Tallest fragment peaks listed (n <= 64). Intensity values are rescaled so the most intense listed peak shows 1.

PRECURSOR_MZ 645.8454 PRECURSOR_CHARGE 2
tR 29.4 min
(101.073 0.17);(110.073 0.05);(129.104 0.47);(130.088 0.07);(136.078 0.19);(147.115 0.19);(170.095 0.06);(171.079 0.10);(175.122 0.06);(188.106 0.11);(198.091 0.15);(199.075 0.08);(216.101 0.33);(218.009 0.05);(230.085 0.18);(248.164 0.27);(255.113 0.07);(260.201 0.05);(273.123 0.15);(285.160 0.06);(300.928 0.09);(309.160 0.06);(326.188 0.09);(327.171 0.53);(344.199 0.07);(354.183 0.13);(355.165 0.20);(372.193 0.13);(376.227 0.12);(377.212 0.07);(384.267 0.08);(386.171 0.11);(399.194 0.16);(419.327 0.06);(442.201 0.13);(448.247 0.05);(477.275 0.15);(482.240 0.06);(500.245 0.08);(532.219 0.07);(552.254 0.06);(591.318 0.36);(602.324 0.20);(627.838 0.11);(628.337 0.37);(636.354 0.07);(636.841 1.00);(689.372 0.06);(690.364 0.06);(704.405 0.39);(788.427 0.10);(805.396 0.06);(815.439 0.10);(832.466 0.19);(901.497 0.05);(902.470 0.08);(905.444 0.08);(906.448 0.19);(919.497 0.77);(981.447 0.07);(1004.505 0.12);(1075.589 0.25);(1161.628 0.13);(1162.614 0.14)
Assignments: 147.115 = y1, 248.164 = y2, 376.227 = y4, 477.275 = y5, 591.318 = y6, 704.405 = y7, 832.466 = y8, 919.497 = y9, 1075.589 = y11, 1162.614 = y12, 216.101 = b2, 273.123 = b3, 372.193 = b4, 129.104 = y1-H2O, 130.088 = y1-NH3, 815.439 = y8-NH3, 902.470 = y9-NH3, 198.091 = b2-H2O, 199.075 = b2-NH3, 255.113 = b3-H2O, 354.183 = b4-H2O, 355.165 = b4-NH3, 442.201 = b5-NH3, 101.073 = a1, 188.106 = a2, 344.199 = a4, 636.841 = prec-H2O 2+
Peptide call: QSGVSQLNTGATK
Certainty: 0.99
Chemical formula: C52H91N17O21
Monoisotopic mass: 1289.6575 Da
Precursor mass error: +14.5 ppm
Share of listed intensity explained: 61%
Neutral mass: 1289.676 Da
Order taken from the database: G10-A11

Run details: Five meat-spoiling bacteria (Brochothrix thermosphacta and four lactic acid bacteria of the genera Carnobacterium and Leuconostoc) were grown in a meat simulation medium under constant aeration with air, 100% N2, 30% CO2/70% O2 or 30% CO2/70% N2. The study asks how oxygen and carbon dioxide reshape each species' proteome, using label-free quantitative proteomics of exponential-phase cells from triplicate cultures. The sample: material: bacterial cells; medium: meat simulation medium; time: exponential growth phase. Proteins were digested with trypsin. Instrument and fragmentation method: Q Exactive HF-X, HCD.